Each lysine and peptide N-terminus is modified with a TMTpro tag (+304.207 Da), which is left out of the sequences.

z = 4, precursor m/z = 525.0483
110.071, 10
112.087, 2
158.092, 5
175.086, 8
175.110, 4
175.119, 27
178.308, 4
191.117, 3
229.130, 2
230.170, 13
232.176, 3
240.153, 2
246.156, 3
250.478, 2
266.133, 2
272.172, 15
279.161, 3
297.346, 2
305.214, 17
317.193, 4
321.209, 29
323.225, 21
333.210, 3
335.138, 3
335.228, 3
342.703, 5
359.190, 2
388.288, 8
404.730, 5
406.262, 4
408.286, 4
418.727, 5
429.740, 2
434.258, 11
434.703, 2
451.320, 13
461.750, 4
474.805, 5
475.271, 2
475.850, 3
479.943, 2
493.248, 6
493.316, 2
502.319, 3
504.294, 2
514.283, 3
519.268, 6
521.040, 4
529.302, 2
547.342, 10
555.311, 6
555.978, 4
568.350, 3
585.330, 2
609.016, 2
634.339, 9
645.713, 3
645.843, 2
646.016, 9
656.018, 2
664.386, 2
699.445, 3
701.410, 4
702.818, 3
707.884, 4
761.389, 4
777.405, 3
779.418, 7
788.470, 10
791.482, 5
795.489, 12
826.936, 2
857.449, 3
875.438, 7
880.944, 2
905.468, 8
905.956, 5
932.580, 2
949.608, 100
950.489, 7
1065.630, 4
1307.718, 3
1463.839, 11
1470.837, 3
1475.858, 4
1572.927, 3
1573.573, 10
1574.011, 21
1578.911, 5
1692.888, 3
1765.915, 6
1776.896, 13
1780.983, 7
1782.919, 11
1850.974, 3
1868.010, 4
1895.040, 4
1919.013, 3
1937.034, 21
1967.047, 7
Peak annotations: y1 +R 175.119 | y2 +A 246.156 | y3 +A 317.193 | y4 +W[Oxidation] 519.268 | y6 +EL 761.389 | y7 +N 875.438 | y9 +KR 1463.839 | y11^3 +AE 555.311 | b1 +E 434.258 | b3 +AE 634.339 | b8 1578.911 | b9 +W[Oxidation] 1780.983 | y1-NH3 158.092 | y2-NH3 229.130 | a1 406.262 | imm R-NH3 112.087 | whole tag 305.214
Proposed peptides: {"EAEKRNELW[Oxidation]AAR": "good"}
Precursor mass error: +0.8 ppm | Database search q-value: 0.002 | Source protein: Probable D-lactate dehydrogenase, mitochondrial (Ldhd, Q7TNG8) | Protein positions: 336-347 | Neutral mass: 2096.164 Da | Order taken from the database: A2-E3, K4-R5, E7-L8

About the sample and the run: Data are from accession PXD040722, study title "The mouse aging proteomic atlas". Sample species: Mus musculus. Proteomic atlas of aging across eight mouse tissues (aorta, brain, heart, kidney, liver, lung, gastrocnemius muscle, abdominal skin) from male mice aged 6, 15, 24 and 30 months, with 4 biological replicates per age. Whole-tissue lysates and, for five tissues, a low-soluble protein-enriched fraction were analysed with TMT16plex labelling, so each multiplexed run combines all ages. Conditions of this sample: strain: C57BL/6J; genotype: wild type; mixed in run: ages 6, 15, 24 and 30 months. The enzyme used for digestion was trypsin. The mass spectrometer was Orbitrap Fusion Lumos.